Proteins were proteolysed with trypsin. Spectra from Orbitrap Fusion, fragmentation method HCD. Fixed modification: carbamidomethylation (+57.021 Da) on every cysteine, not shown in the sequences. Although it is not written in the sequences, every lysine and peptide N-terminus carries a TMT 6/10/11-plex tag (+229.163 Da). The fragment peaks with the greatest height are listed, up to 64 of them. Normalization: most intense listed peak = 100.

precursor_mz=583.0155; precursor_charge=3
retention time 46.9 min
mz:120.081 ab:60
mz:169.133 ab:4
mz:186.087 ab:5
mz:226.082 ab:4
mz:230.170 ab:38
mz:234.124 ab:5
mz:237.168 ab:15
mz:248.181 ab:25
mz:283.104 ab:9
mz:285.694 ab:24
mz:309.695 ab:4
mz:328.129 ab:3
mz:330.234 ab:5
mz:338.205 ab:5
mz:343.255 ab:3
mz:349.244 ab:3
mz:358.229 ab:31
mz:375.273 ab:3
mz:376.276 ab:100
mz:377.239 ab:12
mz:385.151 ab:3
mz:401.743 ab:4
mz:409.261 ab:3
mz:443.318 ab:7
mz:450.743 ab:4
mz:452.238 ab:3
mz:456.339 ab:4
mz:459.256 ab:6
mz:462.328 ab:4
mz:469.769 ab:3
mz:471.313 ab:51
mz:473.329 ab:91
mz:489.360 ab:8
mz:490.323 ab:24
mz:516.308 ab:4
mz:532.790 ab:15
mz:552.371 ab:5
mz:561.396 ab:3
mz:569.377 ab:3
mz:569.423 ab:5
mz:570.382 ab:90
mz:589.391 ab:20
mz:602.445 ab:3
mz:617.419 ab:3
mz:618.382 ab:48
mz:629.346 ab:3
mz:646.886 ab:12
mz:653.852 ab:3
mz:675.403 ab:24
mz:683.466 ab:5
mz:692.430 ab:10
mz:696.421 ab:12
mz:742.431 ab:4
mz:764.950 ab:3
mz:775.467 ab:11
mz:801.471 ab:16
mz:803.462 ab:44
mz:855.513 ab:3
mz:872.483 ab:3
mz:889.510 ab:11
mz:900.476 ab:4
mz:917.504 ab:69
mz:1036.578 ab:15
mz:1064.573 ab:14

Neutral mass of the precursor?
1746.025 Da = 3 × (m/z − 1.00728).

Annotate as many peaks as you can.
376.276 y1; 473.329 y2; 237.168 y2++; 570.382 y3; 285.694 y3++; 683.466 y4; 358.229 b1; 471.313 b2; 618.382 b3; 675.403 b4; 803.462 b5; 917.504 b6; 1064.573 b7; 552.371 y3-H2O; 900.476 b6-NH3; 330.234 a1; 443.318 a2; 775.467 a5; 889.510 a6; 1036.578 a7; 186.087 internal GQ; 120.081 F immonium; 230.170 cleaved tag

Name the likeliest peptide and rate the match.
1) QIFGQNFIPPK | almost certain, 99%

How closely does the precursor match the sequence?
Calculated m/z 583.0151 implies an error of +0.7 ppm.

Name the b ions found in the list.
b1, b2, b3, b4, b5, b6 and b7.

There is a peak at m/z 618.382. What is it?
Assignment for m/z 618.382: b3, i.e. the first 3 residues (QIF), charge 1+.